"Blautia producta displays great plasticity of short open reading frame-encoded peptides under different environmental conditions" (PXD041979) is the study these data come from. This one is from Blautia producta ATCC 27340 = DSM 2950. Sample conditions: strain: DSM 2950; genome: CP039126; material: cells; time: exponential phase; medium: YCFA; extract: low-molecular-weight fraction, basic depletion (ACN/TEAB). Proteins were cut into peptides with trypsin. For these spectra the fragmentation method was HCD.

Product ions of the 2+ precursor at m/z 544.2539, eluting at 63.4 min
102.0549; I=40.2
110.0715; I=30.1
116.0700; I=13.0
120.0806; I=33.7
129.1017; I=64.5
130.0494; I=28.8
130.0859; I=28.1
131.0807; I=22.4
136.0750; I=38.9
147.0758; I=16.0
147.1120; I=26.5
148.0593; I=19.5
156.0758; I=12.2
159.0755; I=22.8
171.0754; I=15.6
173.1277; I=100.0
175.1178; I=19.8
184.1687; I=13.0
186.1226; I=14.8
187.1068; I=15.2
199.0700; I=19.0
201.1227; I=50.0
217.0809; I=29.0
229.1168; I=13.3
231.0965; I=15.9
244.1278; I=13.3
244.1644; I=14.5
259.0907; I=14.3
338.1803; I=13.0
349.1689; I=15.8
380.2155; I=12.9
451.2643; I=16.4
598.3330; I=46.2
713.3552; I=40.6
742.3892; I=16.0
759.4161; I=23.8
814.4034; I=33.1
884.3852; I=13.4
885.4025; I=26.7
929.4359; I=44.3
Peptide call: ASDTDFLYR
Conf.: 99%
Other possibilities: none
Elemental formula: C48H70N12O17 | Theoretical neutral mass: 1086.4982 Da | Mass error: -4.5 ppm | Share of listed intensity explained: 32% | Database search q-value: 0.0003 | Measured neutral mass: 1086.493 Da
Peak annotations:
immonium F	120.0806
a_2+	131.0807
immonium Y	136.0750
b_2+	159.0755
y_1+	175.1178
y_2+	338.1803
y_3+	451.2643
y_4+	598.3330
y_5+	713.3552
y_6+	814.4034
y_7+	929.4359